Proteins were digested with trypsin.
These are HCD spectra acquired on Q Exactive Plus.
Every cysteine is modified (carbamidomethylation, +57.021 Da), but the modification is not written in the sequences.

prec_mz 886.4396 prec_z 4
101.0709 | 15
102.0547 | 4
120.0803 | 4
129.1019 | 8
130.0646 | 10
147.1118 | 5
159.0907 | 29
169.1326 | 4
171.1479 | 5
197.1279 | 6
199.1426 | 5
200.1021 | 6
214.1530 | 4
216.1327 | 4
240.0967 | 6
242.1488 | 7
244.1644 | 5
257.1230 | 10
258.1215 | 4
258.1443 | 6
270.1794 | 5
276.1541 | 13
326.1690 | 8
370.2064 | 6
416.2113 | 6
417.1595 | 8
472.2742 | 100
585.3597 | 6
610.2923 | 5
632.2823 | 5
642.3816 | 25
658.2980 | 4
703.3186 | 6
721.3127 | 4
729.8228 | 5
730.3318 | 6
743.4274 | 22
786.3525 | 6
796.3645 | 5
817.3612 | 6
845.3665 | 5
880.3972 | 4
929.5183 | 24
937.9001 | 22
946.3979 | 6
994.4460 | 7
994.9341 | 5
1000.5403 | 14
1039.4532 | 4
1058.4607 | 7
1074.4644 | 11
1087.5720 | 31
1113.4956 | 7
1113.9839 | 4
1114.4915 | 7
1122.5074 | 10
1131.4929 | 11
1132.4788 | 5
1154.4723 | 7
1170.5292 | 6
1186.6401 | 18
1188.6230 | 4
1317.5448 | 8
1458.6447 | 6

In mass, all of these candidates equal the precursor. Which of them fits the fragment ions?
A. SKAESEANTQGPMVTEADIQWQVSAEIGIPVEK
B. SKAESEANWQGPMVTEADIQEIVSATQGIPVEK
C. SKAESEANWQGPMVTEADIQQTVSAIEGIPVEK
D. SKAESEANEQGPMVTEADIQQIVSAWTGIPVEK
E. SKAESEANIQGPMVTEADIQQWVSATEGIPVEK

D; SKAESEANEQGPMVTEADIQQIVSAWTGIPVEK. The matched b and y ions number 10 for A, 11 for B, 11 for C, 25 for D and 10 for E.

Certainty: 99%
Fragment matches:
101.07,immonium Q
102.05,immonium E
129.10,y1-H2O
147.11,y1
159.09,immonium W
169.13,int PV-CO
197.13,int PV
214.15,int IQ-CO
216.13,b2
242.15,int IQ
257.12,int QQ
258.12,int AW
258.14,y2-H2O
276.15,y2
326.17,int PVE
370.21,int IQQ
416.21,b4
417.16,int AESE
472.27,y4
585.36,y5
632.28,b6
642.38,y6
703.32,b7
721.31,b14-NH3^2+
729.82,b14^2+
743.43,y7
817.36,b8
880.40,b17^2+
929.52,y8
937.90,b18^2+
946.40,b9
994.45,b19^2+
1000.54,y9
1058.46,b20^2+
1074.46,b10
1087.57,y10
1113.98,b21-NH3^2+
1114.49,b21-NH3^2+ M+1
1122.51,b21^2+
1131.49,b11
1170.53,b22-NH3^2+
1186.64,y11
1458.64,b14